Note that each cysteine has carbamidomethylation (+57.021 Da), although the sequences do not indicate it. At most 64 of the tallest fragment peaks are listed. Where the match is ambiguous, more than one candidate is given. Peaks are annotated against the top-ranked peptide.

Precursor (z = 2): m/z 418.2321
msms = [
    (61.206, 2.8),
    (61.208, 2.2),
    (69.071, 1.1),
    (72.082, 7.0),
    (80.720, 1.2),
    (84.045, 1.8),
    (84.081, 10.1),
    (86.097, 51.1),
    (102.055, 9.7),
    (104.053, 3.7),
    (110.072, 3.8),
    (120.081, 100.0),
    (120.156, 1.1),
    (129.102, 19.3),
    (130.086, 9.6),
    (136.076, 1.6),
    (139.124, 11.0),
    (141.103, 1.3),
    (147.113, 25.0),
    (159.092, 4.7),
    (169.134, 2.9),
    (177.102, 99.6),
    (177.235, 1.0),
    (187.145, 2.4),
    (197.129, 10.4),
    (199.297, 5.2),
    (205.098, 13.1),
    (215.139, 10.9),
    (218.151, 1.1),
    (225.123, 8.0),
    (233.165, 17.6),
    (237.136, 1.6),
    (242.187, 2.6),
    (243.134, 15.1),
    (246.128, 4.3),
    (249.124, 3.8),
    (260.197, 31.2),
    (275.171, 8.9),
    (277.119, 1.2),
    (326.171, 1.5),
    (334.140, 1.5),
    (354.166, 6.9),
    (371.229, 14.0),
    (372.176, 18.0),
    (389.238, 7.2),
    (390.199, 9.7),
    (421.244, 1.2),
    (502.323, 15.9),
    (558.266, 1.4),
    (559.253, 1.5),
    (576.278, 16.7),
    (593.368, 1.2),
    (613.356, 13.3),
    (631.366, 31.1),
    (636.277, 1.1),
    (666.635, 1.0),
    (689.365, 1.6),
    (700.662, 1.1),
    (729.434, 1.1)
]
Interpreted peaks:
147.113 y1 +K
260.197 y2 +I
389.238 y3 +E
502.323 y4 +I
631.366 y5 +E
205.098 b2 +GF
334.140 b3 +E
129.102 y1-H2O
130.086 y1-NH3
242.187 y2-H2O
371.229 y3-H2O
613.356 y5-H2O
177.102 a2
215.139 internal-EI-CO
225.123 internal-EI-H2O
243.134 internal-EI
249.124 internal-FE-CO
277.119 internal-FE
354.166 internal-EIE-H2O
372.176 internal-EIE
84.045 immonium E-H2O
84.081 immonium K-NH3
86.097 immonium L/I
102.055 immonium E
120.081 immonium F
Sequence: GFEIEIK (prob. 99%)
Modified residues: none
Elemental formula: C39H62N8O12
Monoisotopic mass: 834.4487 Da
Precursor mass error: +1.1 ppm
Backbone bonds with an ion: 5 of 6
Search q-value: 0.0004
Neutral mass: 834.450 Da
Residues whose order the peaks leave open: G1-F2

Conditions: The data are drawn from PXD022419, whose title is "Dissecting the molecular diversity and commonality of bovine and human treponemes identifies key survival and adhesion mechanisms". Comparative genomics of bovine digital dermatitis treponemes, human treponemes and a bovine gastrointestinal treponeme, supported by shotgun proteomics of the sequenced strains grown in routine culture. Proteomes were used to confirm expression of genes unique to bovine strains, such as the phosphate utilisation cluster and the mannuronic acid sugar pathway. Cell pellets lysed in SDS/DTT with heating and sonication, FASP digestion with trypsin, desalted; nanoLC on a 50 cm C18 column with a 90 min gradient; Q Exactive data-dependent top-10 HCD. The sample: organism: Treponema phagedenis; material: cell pellet. The peptides come from proteins digested with trypsin. What were the spectra measured on? Q Exactive.